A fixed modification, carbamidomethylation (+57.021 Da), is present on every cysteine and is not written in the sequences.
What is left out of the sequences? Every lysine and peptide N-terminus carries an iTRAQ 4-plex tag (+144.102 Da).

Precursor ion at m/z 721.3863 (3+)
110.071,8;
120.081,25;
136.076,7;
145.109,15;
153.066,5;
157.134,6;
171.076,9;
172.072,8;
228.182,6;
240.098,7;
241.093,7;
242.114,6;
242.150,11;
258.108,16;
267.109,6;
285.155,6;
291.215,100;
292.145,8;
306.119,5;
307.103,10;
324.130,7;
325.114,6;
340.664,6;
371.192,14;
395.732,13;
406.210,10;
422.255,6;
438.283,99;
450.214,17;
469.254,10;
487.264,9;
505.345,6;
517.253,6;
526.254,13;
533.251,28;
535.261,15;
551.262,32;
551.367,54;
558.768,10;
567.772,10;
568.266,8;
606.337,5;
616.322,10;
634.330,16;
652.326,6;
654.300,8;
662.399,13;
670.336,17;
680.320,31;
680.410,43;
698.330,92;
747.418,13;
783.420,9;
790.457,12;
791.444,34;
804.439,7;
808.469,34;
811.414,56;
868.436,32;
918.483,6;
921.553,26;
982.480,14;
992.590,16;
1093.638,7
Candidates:
- M[Oxidation]ASTFIGNSTAIQELFK (confidence 0.50)
- M[Oxidation]SATFIGNSTAIQELFK (confidence 0.30)
- MSSTFIGNSTAIQELFK (confidence 0.10)
Precursor neutral mass: 2161.137 Da
Labelled peaks (top candidate): 291.215 [y1], 438.283 [y2], 551.367 [y3], 680.410 [y4], 808.469 [y5], 921.553 [y6], 992.590 [y7], 1093.638 [y8], 292.145 [b1], 450.214 [b3], 551.262 [b4], 698.330 [b5], 811.414 [b6], 868.436 [b7], 982.480 [b8], 662.399 [y4-H2O], 790.457 [y5-H2O], 791.444 [y5-NH3], 395.732 [y5-H2O(2+)], 487.264 [b4-CH4SO], 533.251 [b4-H2O], 634.330 [b5-CH4SO], 680.320 [b5-H2O], 747.418 [b6-CH4SO], 804.439 [b7-CH4SO], 918.483 [b8-CH4SO], 670.336 [a5], 783.420 [a6], 172.072 [int(GN)], 240.098 [int(QE-H2O)], 242.150 [int(IQ)], 258.108 [int(QE)], 285.155 [int(IGN)], 371.192 [int(IQE)], 120.081 [imm. F], 145.109 [cleaved tag]

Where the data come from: The sample material stems from Mus musculus. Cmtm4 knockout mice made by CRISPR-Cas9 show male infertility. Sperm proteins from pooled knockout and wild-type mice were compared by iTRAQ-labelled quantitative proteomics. Sample conditions: material: sperm; itraq mix: Cmtm4 knockout and wild type. Digestion enzyme: trypsin. Acquired on Q Exactive.